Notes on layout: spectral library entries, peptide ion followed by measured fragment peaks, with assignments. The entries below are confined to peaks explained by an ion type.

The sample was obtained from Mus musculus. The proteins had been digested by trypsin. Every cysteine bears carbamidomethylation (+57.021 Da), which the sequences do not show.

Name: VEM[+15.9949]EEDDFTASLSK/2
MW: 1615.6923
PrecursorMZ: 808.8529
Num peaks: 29
102.055 17 E immonium
120.081 18 F immonium
129.102 49 y1-18
130.086 17 y1-17
147.113 46 y1
201.123 100 a2
216.134 24 y2-18
229.118 99 b2
234.145 99 y2
249.090 22 EM[+15.9949]-28 internal
259.073 69 EM[+15.9949]-18 internal
277.085 83 EM[+15.9949] internal
347.228 39 y3
376.154 39 b3
388.116 26 EM[+15.9949]E-18 internal
406.127 41 EM[+15.9949]E internal
434.261 88 y4
505.193 14 b4
505.295 56 y5
606.345 63 y6
753.416 45 y7
868.445 39 y8
983.469 69 y9
1094.497 11 y10-18
1112.511 50 y10
1241.549 52 y11
1242.558 67 y11 iso1
1324.588 17 y12-64
1325.591 25 y12-64 iso1
Assignment confidence: 99%

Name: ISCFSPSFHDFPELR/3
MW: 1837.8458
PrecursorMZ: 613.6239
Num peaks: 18
102.055 11 E immonium
110.072 29 H immonium
120.081 29 F immonium
133.043 12 C(cam) immonium
173.128 22 a2
175.118 11 y1
183.113 42 b2-18
201.123 100 b2
288.203 20 y2
622.807 38 y10^2+
661.363 20 y5
666.320 16 y11^2+
739.855 8 y12^2+
740.362 10 y12^2+ iso1
776.387 14 y6
863.388 10 y14^2+
1244.611 20 y10
1331.650 8 y11
Assignment confidence: 99%